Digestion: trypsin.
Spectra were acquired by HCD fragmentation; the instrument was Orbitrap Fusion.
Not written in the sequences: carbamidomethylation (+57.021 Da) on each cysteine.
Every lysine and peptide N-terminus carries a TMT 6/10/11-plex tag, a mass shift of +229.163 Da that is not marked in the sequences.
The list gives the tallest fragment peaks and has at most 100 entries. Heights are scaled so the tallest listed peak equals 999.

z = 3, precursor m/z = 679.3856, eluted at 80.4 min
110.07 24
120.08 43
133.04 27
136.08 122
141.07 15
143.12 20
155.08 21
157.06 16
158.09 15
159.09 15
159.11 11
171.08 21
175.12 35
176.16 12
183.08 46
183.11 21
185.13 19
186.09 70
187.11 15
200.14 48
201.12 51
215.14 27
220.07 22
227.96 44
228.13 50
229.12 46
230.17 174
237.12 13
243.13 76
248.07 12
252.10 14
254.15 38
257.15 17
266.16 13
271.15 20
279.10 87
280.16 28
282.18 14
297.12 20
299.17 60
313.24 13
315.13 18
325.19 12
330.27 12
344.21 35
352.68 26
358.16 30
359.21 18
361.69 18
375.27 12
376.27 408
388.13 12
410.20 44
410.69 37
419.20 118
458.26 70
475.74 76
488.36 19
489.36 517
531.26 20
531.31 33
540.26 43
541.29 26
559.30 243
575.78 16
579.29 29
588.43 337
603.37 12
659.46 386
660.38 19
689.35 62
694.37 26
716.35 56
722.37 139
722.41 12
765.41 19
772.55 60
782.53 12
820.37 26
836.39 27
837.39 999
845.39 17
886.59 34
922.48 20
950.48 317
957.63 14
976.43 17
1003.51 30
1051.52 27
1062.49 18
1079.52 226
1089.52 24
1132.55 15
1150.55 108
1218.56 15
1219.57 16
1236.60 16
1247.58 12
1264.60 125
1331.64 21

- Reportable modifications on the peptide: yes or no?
  No, there is none to report.

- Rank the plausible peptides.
  NNTYDLEANLAVLK [99%]

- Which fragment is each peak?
  y(1) (376.27), y(2) (489.36), y(3) (588.43), y(4) (659.46), y(5) (772.55), y(6) (886.59), y(7) (957.63), b(1) (344.21), b(2) (458.26), b(3) (559.30), b(4) (722.37), b(5) (837.39), b(6) (950.48), b(7) (1079.52), b(8) (1150.55), b(9) (1264.60), b(3)-H2O (541.29), b(5)-NH3 (820.37), b(7)-NH3 (1062.49), b(8)-H2O (1132.55), b(9)-NH3 (1247.58), a(3) (531.31), a(4) (694.37), a(6) (922.48), a(7) (1051.52), a(9) (1236.60), internal-AN-CO (158.09), internal-LA (185.13), internal-AN (186.09), internal-NL-CO (200.14), internal-DL-CO (201.12), internal-LE-CO (215.14), internal-NL (228.13), internal-DL (229.12), internal-LE (243.13), internal-YD (279.10), internal-EAN-H2O (297.12), internal-ANL (299.17), internal-EAN (315.13), internal-DLE (358.16), Y immonium (136.08), cleaved tag (230.17)

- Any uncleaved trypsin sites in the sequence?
  The peptide contains none.